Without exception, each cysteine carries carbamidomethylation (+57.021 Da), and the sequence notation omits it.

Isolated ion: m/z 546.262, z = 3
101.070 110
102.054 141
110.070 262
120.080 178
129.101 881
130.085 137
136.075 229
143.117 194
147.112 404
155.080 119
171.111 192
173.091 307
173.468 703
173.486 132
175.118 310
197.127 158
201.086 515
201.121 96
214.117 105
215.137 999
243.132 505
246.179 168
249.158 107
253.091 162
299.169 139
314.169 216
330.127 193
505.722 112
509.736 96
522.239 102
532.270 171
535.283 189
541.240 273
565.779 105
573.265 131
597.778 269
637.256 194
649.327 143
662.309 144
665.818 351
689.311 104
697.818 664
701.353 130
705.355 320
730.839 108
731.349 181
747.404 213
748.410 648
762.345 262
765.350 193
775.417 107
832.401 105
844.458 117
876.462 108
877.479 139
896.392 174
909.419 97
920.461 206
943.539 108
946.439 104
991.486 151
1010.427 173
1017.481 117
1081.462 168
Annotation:
mz,ion
175.12,y1 +R
522.24,y4 +EM(ox)A
637.26,y5 +D
765.35,y6 +K
896.39,y7 +M
1010.43,y8 +N
505.72,y8++
1081.46,y9 +A
541.24,y9++
597.78,y10++ +I
662.31,y11++ +E
697.82,y12++ +A
762.35,y13++ +E
243.13,b2 +LE
314.17,b3 +A
701.35,y6-CH4SO
946.44,y8-CH4SO
565.78,y10-CH4SO++
665.82,y12-CH4SO++
689.31,y12-NH3++
215.14,a2
299.17,int IAN
330.13,int EAE
102.05,imm(E)
Potential peptides: {"LEAEIANMKDEM(ox)AR": 0.99}
Modifications: oxidation on M12 | Calculated monoisotopic mass: 1635.7596 Da | Intensity explained: 41% | Neutral mass: 1635.764 Da | Residues the ladder does not order: E11-A13

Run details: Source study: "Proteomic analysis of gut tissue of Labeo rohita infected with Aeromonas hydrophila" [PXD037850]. Sample from Labeo rohita. The sample: material: intestine tissue; treatment: vehicle (PBS injection); time: 48 hours post infection. Proteins were cut into peptides with trypsin. Precursors were fragmented using HCD; instrument: Orbitrap Fusion.